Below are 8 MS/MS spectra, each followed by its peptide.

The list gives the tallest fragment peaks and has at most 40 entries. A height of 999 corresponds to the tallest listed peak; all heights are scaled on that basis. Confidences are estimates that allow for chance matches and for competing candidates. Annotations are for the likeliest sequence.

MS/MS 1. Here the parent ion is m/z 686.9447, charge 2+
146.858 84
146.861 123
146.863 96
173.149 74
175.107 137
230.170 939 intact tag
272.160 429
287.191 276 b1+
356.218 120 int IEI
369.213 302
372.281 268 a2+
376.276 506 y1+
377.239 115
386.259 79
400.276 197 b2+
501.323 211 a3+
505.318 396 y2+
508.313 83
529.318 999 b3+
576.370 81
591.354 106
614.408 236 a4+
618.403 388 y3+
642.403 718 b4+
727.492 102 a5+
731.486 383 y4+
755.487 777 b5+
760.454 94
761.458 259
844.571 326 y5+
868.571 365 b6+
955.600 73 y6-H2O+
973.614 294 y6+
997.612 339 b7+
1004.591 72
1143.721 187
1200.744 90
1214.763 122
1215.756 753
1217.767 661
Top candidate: [TMT6plex]-GIEILLEK[TMT6plex] - 99%
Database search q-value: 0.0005; Measured neutral mass: 1371.875 Da

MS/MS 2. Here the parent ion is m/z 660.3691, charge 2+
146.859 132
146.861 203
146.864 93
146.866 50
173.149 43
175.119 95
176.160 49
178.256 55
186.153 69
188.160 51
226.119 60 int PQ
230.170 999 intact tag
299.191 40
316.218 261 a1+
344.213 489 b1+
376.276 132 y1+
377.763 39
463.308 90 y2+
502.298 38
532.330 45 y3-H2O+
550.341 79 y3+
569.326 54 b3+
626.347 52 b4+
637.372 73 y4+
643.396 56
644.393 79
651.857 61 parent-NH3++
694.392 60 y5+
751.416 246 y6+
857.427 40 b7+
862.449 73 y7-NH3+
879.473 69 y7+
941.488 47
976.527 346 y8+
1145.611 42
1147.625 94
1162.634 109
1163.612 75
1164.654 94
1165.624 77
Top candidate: [TMT6plex]-NPQGGSSSK[TMT6plex] - 99%
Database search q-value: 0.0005; Measured neutral mass: 1318.724 Da

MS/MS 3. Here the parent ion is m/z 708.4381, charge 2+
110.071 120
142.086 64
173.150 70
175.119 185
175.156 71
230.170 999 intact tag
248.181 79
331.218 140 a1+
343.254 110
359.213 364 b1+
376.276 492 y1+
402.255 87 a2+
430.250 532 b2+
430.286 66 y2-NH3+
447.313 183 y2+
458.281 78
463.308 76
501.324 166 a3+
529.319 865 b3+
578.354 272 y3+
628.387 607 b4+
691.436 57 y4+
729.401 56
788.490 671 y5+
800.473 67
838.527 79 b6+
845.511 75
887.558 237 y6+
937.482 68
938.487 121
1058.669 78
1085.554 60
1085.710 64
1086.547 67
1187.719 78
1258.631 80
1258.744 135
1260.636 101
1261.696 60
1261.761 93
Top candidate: [TMT6plex]-EAVVPIMAK[TMT6plex] - 99%
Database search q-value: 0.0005; Measured neutral mass: 1414.862 Da

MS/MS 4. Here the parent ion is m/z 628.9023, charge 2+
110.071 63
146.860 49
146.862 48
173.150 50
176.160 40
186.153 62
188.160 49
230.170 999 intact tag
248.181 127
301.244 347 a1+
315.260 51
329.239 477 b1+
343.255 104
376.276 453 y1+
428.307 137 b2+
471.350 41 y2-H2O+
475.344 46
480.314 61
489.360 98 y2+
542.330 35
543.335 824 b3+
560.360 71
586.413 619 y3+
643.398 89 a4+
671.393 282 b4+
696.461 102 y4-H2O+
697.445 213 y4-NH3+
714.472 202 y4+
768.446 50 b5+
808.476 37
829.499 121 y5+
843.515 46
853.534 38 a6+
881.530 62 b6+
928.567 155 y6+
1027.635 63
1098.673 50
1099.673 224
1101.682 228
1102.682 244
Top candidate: [TMT6plex]-VVDQPLK[TMT6plex] - 99%
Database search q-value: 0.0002; Measured neutral mass: 1255.790 Da

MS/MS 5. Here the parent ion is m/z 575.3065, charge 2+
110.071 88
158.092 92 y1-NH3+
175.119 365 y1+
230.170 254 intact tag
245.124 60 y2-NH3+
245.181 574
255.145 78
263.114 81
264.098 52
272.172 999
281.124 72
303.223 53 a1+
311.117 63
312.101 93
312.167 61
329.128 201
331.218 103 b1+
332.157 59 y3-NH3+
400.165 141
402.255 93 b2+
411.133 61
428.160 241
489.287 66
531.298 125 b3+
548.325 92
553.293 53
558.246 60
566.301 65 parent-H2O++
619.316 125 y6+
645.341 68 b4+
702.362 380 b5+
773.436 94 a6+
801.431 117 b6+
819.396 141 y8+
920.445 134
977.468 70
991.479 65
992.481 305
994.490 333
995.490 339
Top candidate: [TMT6plex]-TAENGVSSR - 99%
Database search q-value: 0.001; Measured neutral mass: 1148.598 Da

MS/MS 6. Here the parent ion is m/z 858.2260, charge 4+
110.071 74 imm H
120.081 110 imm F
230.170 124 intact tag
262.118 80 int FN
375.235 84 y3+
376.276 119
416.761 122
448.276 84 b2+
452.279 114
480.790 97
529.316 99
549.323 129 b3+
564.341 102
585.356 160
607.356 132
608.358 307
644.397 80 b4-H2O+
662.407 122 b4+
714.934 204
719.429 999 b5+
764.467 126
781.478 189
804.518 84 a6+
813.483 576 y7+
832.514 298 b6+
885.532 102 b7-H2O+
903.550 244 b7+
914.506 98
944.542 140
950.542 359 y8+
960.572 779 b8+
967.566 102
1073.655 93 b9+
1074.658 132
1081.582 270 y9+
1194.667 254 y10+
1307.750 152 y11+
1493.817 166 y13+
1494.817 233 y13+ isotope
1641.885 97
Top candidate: [TMT6plex]-AFTLGLAGLLGEGVFNFGELLMHPVLESLR - 99%
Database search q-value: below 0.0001; Measured neutral mass: 3428.875 Da

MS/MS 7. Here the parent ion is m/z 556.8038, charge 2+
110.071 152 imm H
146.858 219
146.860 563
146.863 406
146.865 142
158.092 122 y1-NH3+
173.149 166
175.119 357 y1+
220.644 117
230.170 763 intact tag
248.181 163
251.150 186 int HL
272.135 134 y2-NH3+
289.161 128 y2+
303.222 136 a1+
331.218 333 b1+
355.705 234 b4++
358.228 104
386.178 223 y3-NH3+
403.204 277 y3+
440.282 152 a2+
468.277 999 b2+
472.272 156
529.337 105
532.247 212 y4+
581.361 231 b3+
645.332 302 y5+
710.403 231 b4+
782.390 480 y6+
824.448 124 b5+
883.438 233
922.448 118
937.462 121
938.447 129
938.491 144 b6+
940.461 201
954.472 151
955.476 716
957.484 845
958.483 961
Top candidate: [TMT6plex]-THLENNR - 99%
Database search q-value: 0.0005; Measured neutral mass: 1111.593 Da

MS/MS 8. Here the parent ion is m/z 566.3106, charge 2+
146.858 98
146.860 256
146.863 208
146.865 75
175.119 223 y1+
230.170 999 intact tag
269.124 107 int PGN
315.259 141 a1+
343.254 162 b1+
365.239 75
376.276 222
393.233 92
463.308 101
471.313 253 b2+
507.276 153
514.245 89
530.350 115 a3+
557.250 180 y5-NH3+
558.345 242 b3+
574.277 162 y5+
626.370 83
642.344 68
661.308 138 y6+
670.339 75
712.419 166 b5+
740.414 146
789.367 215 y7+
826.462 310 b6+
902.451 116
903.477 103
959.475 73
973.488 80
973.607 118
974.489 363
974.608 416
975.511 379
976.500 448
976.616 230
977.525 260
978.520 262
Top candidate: [TMT6plex]-LQSPGNMR - 99%
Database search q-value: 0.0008; Measured neutral mass: 1130.607 Da

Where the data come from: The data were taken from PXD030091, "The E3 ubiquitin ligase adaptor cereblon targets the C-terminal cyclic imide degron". Species listed for the study: Homo sapiens and Bos taurus. The study maps C-terminal cyclic imide post-translational modifications in proteins and tests whether the E3 ligase adaptor cereblon recognises them as degrons. Proteomes of tissues (red blood cells, bovine lens) and human cell lines were profiled by TMT-labelled quantitative proteomics to see how cereblon regulates these modifications globally. Recorded for this sample: strain: HEK293T; material: cells. Enzyme used for proteolysis: trypsin. Data were collected with HCD fragmentation on Orbitrap Fusion Lumos.